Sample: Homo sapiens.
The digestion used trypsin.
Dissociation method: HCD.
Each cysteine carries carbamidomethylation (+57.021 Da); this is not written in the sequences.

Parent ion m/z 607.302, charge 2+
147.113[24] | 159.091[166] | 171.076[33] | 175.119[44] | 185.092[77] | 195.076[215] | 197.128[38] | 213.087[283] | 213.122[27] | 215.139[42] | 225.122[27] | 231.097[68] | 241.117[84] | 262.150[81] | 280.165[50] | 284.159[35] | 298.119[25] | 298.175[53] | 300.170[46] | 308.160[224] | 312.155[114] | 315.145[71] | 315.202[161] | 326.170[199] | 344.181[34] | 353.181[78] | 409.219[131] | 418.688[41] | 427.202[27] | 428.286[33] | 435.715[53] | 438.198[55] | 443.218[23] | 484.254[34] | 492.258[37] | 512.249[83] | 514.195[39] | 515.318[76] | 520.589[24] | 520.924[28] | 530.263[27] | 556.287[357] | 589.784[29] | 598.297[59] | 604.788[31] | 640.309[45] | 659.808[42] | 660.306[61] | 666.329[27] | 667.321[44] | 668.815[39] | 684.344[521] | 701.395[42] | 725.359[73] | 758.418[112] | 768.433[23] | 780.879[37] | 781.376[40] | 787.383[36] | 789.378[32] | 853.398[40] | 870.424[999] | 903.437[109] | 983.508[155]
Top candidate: [+42.0106]-STIWQFFSR, almost certain
Modified residues: acetylation on the N-terminus | Molecular formula: C58H80N14O15 | Explained intensity: 62% | Cleavages seen: 7 of 8 | From protein: C-Jun-amino-terminal kinase-interacting protein 3 (MAPK8IP3, Q9UPT6) | Location: 570-578 | Protein's organism: Homo sapiens | Order taken from the database: S1-T2
Fragment annotation: 870.424 (y6), 684.344 (y5), 556.287 (y4), 213.087 (b2-H2O), 326.170 (b3-H2O), 159.091 (immonium W), 983.508 (y7), 409.219 (y3), 512.249 (b4-H2O), 262.150 (y2), 315.145 (WQ internal), 231.097 (b2), 598.297 (p-H2O^2+), 435.715 (y6^2+), 300.170 (IW internal), 640.309 (b5-H2O), 175.119 (y1), 667.321 (y5-NH3), 215.139 (TI internal), 853.398 (y6-NH3), 197.128 (TI-H2O internal), 492.258 (y7^2+), 787.383 (b6-H2O), 344.181 (b3), 530.263 (b4), 427.202 (y6-NH3^2+), 666.329 (y5-H2O)